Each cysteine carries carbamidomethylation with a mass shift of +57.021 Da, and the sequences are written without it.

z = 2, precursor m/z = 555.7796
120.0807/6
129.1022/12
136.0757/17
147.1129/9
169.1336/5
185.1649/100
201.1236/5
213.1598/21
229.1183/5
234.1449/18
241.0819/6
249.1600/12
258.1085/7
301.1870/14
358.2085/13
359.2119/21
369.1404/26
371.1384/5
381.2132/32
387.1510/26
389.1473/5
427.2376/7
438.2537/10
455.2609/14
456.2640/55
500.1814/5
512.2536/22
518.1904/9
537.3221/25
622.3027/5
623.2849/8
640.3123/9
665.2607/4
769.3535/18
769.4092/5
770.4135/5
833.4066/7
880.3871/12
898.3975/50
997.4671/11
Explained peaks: immonium F = 120.08, y1-H2O = 129.10, y1 = 147.11, a2 = 185.16, int. VE-CO = 201.12, b2 = 213.16, int. VE = 229.12, y2 = 234.14, int. EQ = 258.11, int. EEQ-H2O = 369.14, int. EQM-H2O = 371.14, y3 = 381.21, int. EEQ = 387.15, int. EQM = 389.15, y4 = 512.25, int. EEQM = 518.19, y5-H2O = 622.30, y5-NH3 = 623.28, y5 = 640.31, y6 = 769.35, y7-H2O = 880.39, y7 = 898.40, y8 = 997.47
Sequence: LVEEQMFSK (0.99)
PTMs: none; Mass error: +1.8 ppm; Protein match: Cilia- and flagella-associated protein 53 (CFAP53, Q96M91); Location: 195-203; Protein's organism: Homo sapiens; Neutral mass: 1109.545 Da; Order taken from the database: none

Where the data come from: Sample organism: Homo sapiens. Experimental condition: clinical group: histologically normal; time: adult; material: testis; extract: basic reversed-phase peptide fractionation; method: basic reversed-phase fractionation, LTQ Orbitrap Elite; fraction: 07. Proteolysis was carried out with trypsin. Fragmented by HCD.